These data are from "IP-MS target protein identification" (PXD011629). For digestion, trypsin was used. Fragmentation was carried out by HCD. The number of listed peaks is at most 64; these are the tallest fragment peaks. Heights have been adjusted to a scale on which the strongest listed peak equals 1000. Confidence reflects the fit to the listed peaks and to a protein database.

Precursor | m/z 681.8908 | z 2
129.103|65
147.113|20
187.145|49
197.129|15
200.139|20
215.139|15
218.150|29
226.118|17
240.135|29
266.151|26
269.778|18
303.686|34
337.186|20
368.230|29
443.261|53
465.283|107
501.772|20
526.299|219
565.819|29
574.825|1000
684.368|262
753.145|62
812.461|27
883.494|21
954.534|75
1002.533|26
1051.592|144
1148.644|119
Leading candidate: ITPPAAKPGSPQAK
Reliability: firm, 99%
PTMs: none | Elemental formula: C61H103N17O18 | Calculated mass: 1361.7667 Da | Precursor error: +0.3 ppm | Share of listed intensity explained: 94% | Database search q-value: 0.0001 | Source protein: Nuclear pore complex protein Nup214 (NUP214, P35658) | Location: 669-682 | Precursor neutral mass: 1361.767 Da
Assignments: 147.113 is y1 +K, 218.150 is y2 +A, 443.261 is y4 +PQ, 684.368 is y7 +PGS, 812.461 is y8 +K, 883.494 is y9 +A, 954.534 is y10 +A, 1051.592 is y11 +P, 526.299 is y11++, 1148.644 is y12 +P, 574.825 is y12++, 215.139 is b2 +IT, 129.103 is y1-H2O, 200.139 is y2-H2O, 565.819 is y12-H2O++, 197.129 is b2-H2O, 187.145 is a2, 226.118 is PQ internal, 240.135 is PAA internal, 266.151 is PPA internal, 337.186 is PPAA internal, 368.230 is PAAK internal, 465.283 is PPAAK internal